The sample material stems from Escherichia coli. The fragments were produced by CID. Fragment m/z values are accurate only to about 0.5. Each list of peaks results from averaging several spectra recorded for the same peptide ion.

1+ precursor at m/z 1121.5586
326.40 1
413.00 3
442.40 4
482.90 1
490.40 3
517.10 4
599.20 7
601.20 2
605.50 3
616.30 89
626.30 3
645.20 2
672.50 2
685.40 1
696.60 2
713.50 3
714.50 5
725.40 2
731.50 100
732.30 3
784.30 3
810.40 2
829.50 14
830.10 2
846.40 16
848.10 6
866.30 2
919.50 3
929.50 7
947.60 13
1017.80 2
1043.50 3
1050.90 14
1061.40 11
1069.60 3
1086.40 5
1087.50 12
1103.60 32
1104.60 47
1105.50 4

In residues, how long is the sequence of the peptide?
9 amino acid residues.

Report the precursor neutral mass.
Using (m/z − 1.00728) × 1, the mass is 1120.551 Da.

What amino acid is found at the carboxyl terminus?
It is arginine (R).

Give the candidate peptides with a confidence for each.
  FKDDVNEVR (0.99)

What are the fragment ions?
616.30 y5; 731.50 y6; 829.50 y7-NH3; 846.40 y7; 929.50 b8-H2O; 947.60 b8; 1103.60 p-H2O; 1104.60 p-NH3